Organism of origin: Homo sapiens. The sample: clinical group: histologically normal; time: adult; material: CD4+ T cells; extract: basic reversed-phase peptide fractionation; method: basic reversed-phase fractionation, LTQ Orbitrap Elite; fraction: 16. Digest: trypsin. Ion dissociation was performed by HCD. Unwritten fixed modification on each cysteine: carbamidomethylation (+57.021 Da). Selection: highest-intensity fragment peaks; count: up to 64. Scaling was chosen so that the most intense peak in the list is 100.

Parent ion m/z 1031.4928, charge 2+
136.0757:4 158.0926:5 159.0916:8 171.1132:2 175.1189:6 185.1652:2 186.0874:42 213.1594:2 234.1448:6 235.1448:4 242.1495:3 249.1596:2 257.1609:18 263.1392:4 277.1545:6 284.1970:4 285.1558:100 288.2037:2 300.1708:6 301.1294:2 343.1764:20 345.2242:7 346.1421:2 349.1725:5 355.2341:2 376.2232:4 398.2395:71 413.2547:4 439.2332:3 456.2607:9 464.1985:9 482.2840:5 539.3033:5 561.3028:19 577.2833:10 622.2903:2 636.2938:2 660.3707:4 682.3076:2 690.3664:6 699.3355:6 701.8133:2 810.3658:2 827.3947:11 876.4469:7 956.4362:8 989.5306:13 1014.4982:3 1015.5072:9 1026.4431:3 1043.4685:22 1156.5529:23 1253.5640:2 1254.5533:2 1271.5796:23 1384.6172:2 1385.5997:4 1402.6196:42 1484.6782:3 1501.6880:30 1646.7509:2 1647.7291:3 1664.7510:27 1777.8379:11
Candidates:
1. [+43.0058]-AAVLYVMDLSEQCGHGLR: 0.99
Molecular formula: C87H140N26O28S2; Calculated mass: 2060.9772 Da; Precursor error: -3.0 ppm; Cleavages seen: 16 of 17; Protein match: GTP-binding protein 4 (GTPBP4, Q9BZE4); Precursor neutral mass: 2060.971 Da; Residues whose order the peaks leave open: A1-A2
Fragment assignments: 136.0757 [Imm-Y] | 158.0926 [a2] | 171.1132 [int(AV)] | 175.1189 [y1] | 185.1652 [int(VL-CO)] | 186.0874 [b2] | 213.1594 [int(VL)] | 235.1448 [int(YV-CO)] | 249.1596 [int(LY-CO)] | 257.1609 [a3] | 263.1392 [int(YV)] | 277.1545 [int(LY)] | 284.1970 [int(AVL)] | 285.1558 [b3] | 288.2037 [y2] | 345.2242 [y3] | 346.1421 [int(VMD)] | 376.2232 [int(VLY)] | 398.2395 [b4] | 482.2840 [y4] | 539.3033 [y5] | 561.3028 [b5] | 636.2938 [y11 2+] | 660.3707 [b6] | 682.3076 [y6-NH3] | 699.3355 [y6] | 701.8133 [y12 2+] | 810.3658 [y7-NH3] | 827.3947 [y7] | 956.4362 [y8] | 1026.4431 [y9-NH3] | 1043.4685 [y9] | 1156.5529 [y10] | 1253.5640 [y11-H2O] | 1254.5533 [y11-NH3] | 1271.5796 [y11] | 1384.6172 [y12-H2O] | 1385.5997 [y12-NH3] | 1402.6196 [y12] | 1501.6880 [y13] | 1646.7509 [y14-H2O] | 1647.7291 [y14-NH3] | 1664.7510 [y14] | 1777.8379 [y15]